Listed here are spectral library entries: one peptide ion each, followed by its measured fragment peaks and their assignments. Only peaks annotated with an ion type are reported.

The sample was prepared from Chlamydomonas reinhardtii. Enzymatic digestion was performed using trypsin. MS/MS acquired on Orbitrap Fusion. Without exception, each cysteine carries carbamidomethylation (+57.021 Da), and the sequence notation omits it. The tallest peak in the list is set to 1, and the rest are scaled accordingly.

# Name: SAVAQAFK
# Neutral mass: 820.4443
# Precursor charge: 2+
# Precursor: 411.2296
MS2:
(60.045, 0.22) (a1)
(72.081, 0.99) (Imm-V)
(84.081, 0.07) (Imm-K-NH3)
(101.071, 0.05) (Imm-Q)
(120.081, 0.06) (Imm-F)
(129.102, 0.10) (y1-H2O)
(131.081, 1.00) (a2)
(143.118, 0.20) (int AV-CO)
(147.113, 0.10) (y1)
(159.076, 0.58) (b2)
(171.112, 0.05) (int AV)
(200.103, 0.10) (int AQ)
(258.146, 0.06) (b3)
(271.138, 0.08) (int AQA)
(294.181, 0.17) (y2)
(299.171, 0.08) (int VAQ)
(365.216, 0.18) (y3)
(370.205, 0.06) (int AVAQ)
(564.312, 0.40) (y5)
(663.380, 0.27) (y6)
Reliability: 99%

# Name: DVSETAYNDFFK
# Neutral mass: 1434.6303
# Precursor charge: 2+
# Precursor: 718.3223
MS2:
(102.055, 0.03) (Imm-E)
(120.081, 0.06) (Imm-F)
(129.102, 0.04) (y1-H2O)
(136.076, 0.05) (Imm-Y)
(147.113, 0.10) (y1)
(173.092, 0.03) (int TA)
(187.107, 1.00) (a2)
(189.087, 0.13) (int SE-CO)
(215.102, 0.28) (b2)
(217.081, 0.20) (int SE)
(284.124, 0.11) (b3-H2O)
(294.181, 0.13) (y2)
(302.134, 0.03) (b3)
(393.140, 0.04) (int YND)
(441.248, 0.12) (y3)
(556.273, 0.09) (y4)
(670.317, 0.16) (y5)
(833.381, 0.35) (y6)
(1005.468, 0.33) (y8)
(1221.536, 0.16) (y10)
Reliability: 99%

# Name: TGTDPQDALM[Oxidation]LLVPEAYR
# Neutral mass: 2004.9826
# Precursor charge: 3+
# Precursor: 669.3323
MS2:
(175.119, 0.06) (y1)
(261.126, 0.05) (y4-NH3^2)
(298.138, 0.04) (int PEA)
(318.161, 0.14) (y5^2)
(409.219, 0.14) (y3)
(538.264, 0.16) (y4)
(635.313, 1.00) (y5)
(672.304, 0.05) (int PQDALM[Oxidation])
(734.379, 0.35) (y6)
(786.331, 0.15) (b8)
(847.463, 0.13) (y7)
(881.394, 0.06) (b9-H2O)
(899.410, 0.07) (b9)
(960.542, 0.04) (y8)
(1046.445, 0.16) (b10)
(1159.524, 0.05) (b11)
Reliability: 99%